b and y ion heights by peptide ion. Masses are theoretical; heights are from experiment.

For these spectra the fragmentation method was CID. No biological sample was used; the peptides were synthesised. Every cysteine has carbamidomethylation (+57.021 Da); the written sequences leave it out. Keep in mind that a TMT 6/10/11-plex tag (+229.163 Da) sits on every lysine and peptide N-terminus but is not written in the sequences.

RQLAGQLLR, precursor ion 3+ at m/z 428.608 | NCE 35
175.119/0.330 [y_1+]
193.639/0.090 [b_1++]
201.147/0.020 [y_3++]
257.669/0.120 [b_2++]
265.176/0.010 [y_4++]
288.203/0.110 [y_2+]
293.687/0.020 [y_5++]
314.211/0.450 [b_3++]
329.206/0.030 [y_6++]
349.729/0.160 [b_4++]
378.240/0.120 [b_5++]
386.271/0.280 [b_1+]
401.287/0.350 [y_3+]
442.269/0.630 [b_6++]
449.777/0.050 [y_8++]
498.811/1.000 [b_7++]
514.330/0.020 [b_2+]
529.346/0.120 [y_4+]
555.353/0.730 [b_8++]
586.367/0.490 [y_5+]
627.414/0.020 [b_3+]
657.404/0.240 [y_6+]
698.451/0.020 [b_4+]
755.473/0.010 [b_5+]
770.488/0.090 [y_7+]
883.531/0.050 [b_6+]
898.547/0.040 [y_8+]
996.615/0.050 [b_7+]

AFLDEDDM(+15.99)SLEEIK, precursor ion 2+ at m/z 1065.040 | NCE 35
301.207/0.050 [b_1+]
376.276/0.290 [y_1+]
448.276/0.150 [b_2+]
489.360/0.250 [y_2+]
561.360/0.190 [b_3+]
618.402/0.270 [y_3+]
676.387/1.000 [b_4+]
747.445/0.180 [y_4+]
805.429/0.180 [b_5+]
860.529/0.100 [y_5+]
914.940/0.020 [y_13++]
920.456/0.770 [b_6+]
947.561/0.170 [y_6+]
1035.483/0.980 [b_7+]
1094.596/0.280 [y_7+]
1182.519/0.060 [b_8+]
1209.623/0.290 [y_8+]
1269.551/0.040 [b_9+]
1324.650/0.120 [y_9+]
1382.635/0.060 [b_10+]
1453.693/0.330 [y_10+]
1511.677/0.120 [b_11+]
1568.720/0.110 [y_11+]
1640.720/0.110 [b_12+]
1681.804/0.050 [y_12+]
1753.804/0.130 [b_13+]
1828.872/0.050 [y_13+]

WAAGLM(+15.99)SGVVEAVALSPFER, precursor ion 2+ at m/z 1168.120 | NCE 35
416.250/0.364 [b_1+]
487.287/0.545 [b_2+]
548.283/0.455 [y_4+]
558.324/0.455 [b_3+]
559.797/0.182 [y_10++]
615.345/0.455 [b_4+]
635.315/0.636 [y_5+]
687.375/0.091 [y_13++]
728.429/0.727 [b_5+]
730.891/0.182 [y_14++]
748.399/0.273 [y_6+]
819.436/0.909 [y_7+]
860.951/0.091 [y_16++]
875.465/0.364 [b_6+]
918.504/0.364 [y_8+]
960.498/1.000 [y_19++]
962.497/0.182 [b_7+]
989.541/0.818 [y_9+]
1019.518/0.182 [b_8+]
1118.584/0.909 [y_10+]
1217.652/0.727 [y_11+]
1316.721/0.182 [y_12+]
1346.698/0.364 [b_11+]
1373.742/0.364 [y_13+]
1417.735/0.182 [b_12+]
1460.774/0.545 [y_14+]
1516.803/0.364 [b_13+]
1587.840/0.273 [b_14+]
1607.810/0.182 [y_15+]
1700.924/0.273 [b_15+]
1777.915/0.182 [y_17+]
1787.956/0.182 [b_16+]
1848.952/0.182 [y_18+]
1919.990/0.182 [y_19+]

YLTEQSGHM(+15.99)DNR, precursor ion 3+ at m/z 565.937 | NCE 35
175.119/0.010 [y_1+]
289.162/0.300 [y_2+]
344.645/0.030 [y_5++]
373.156/0.020 [y_6++]
393.234/0.020 [b_1+]
404.189/0.020 [y_3+]
416.672/0.020 [y_7++]
480.701/0.030 [y_8++]
506.318/0.050 [b_2+]
545.223/1.000 [y_9++]
551.224/0.120 [y_4+]
573.293/0.060 [b_8++]
607.365/0.060 [b_3+]
646.811/0.030 [b_9++]
652.288/0.010 [y_11++]
688.283/0.030 [y_5+]
704.324/0.720 [b_10++]
736.408/0.110 [b_4+]
745.305/0.040 [y_6+]
761.346/0.050 [b_11++]
832.337/0.050 [y_7+]
864.466/0.050 [b_5+]
951.498/0.030 [b_6+]
960.395/0.010 [y_8+]
1008.520/0.050 [b_7+]

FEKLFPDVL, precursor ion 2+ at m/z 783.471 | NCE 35
443.250/0.020 [y_4+]
488.815/0.080 [b_4++]
506.281/0.030 [b_2+]
562.349/0.270 [b_5++]
590.318/0.010 [y_5+]
610.876/0.010 [b_6++]
668.389/1.000 [b_7++]
703.403/0.030 [y_6+]
717.924/0.210 [b_8++]
863.539/0.020 [b_3+]
976.623/0.040 [b_4+]
1060.660/0.020 [y_7+]
1123.692/0.120 [b_5+]
1189.703/0.010 [y_8+]